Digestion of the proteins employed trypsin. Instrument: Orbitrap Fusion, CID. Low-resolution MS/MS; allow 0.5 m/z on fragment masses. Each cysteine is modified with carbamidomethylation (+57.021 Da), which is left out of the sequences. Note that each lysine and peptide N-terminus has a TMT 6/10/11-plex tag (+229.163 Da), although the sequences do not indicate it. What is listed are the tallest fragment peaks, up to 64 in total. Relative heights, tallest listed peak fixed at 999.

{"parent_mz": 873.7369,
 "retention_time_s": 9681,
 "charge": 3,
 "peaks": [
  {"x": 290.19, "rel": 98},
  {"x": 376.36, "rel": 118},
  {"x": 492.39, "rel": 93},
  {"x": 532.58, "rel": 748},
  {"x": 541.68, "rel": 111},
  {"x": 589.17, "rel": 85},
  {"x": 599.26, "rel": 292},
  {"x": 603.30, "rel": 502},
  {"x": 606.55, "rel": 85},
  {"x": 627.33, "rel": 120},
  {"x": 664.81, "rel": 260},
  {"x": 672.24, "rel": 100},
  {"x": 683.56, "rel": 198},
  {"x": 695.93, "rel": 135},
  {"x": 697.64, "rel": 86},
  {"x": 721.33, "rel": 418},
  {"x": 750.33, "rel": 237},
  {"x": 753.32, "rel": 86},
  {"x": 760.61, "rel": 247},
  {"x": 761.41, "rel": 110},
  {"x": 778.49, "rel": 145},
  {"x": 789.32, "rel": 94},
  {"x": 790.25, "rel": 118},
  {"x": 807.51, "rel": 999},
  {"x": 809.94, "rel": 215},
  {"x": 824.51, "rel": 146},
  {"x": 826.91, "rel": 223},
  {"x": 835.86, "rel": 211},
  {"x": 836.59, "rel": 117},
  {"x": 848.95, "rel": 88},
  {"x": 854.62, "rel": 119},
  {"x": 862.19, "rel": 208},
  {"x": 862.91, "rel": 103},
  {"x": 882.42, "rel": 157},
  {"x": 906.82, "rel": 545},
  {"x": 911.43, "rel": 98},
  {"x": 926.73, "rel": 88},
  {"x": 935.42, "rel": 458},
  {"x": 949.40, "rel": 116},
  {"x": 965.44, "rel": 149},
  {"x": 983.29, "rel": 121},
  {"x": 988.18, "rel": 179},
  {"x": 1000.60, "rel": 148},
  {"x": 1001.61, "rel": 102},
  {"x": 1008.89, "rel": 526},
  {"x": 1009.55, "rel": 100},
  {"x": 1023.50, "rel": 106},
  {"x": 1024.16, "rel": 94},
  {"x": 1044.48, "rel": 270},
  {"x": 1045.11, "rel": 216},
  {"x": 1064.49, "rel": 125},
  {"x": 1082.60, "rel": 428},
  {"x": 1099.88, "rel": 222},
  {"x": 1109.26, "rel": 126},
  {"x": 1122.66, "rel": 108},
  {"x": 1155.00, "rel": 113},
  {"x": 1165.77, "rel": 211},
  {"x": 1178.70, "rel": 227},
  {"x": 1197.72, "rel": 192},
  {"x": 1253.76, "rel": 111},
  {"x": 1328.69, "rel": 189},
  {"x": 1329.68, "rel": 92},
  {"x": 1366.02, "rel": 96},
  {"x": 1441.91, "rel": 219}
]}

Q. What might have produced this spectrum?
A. CSFEETVDMLNDAAGFAELDR, 99%

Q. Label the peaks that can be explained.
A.
y7	807.51
y4 or y10^2	532.58
b14^2	906.82
b16^2	1008.89
y5	603.30
b15^2	935.42
b7	1082.60
b10^2	721.33
b17^2	1044.48
y6	750.33
y11	1178.70
b10	1441.91
b19^2	1165.77
b12^2	835.86
b8	1197.72
b9	1328.69
b5	882.42
b6-H2O	965.44
b11^2	778.49
b18^2	1109.26
y10 or b7-H2O	1064.49
y9	949.40
y2	290.19
b9 isotope	1329.68
b15-H2O^2	926.73
b4	753.32

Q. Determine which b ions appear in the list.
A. b4, b5, b7, b8, b9, b10, b11, b12, b14, b15, b16, b17, b18 and b19.